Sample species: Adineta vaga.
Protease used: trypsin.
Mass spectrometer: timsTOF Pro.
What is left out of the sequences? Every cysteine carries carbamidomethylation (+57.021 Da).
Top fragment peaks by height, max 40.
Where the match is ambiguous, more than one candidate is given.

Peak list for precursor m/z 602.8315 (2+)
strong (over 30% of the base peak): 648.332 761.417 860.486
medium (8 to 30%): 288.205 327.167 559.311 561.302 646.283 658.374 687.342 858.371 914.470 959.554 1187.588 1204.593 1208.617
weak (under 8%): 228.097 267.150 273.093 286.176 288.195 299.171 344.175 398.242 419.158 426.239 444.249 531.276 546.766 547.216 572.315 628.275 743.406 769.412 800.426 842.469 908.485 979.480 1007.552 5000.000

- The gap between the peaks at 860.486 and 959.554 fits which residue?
  Measured gap 99.068 versus residue mass 99.068: a match to valine (V).

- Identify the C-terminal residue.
  Arginine, i.e. R.

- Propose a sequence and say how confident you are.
  * ASSVVISGTDIR (firm)

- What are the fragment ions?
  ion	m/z
y2	288.205
y5	561.302
y6	648.332
y7	761.417
y8	860.486
y9	959.554
b5	444.249
y7-H2O	743.406
y8-H2O	842.469
b3-H2O	228.097
b4-H2O	327.167
b5-H2O	426.239
int SVV	286.176

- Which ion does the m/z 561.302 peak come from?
  That peak, m/z 561.302, is y5: the last 5 residues (GTDIR), charge 1+.